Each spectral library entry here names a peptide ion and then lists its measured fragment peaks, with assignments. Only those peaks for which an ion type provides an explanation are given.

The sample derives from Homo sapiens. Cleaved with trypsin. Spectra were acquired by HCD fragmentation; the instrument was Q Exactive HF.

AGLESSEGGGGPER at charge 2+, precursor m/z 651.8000
- pic 101.071 / 21 = a2
- pic 102.055 / 14 = Imm-E
- pic 112.087 / 11 = Imm-R-NH3
- pic 129.066 / 7 = b2
- pic 143.118 / 12 = int(GL-CO)
- pic 171.113 / 7 = int(GL)
- pic 175.119 / 55 = y1
- pic 214.156 / 8 = a3
- pic 215.139 / 11 = int(LE-CO)
- pic 242.150 / 41 = b3
- pic 243.134 / 16 = int(LE)
- pic 300.156 / 7 = int(GLE)
- pic 343.199 / 25 = a4
- pic 353.184 / 8 = b4-H2O
- pic 371.195 / 10 = b4
- pic 458.234 / 8 = y4
- pic 515.259 / 11 = y5
- pic 572.277 / 19 = y6
- pic 629.300 / 63 = y7
- pic 758.346 / 32 = y8
- pic 845.374 / 49 = b10
- pic 914.409 / 8 = y10-H2O
- pic 932.405 / 100 = y10
- pic 1043.458 / 12 = y11-H2O
- pic 1061.446 / 41 = y11
P(correct): 99%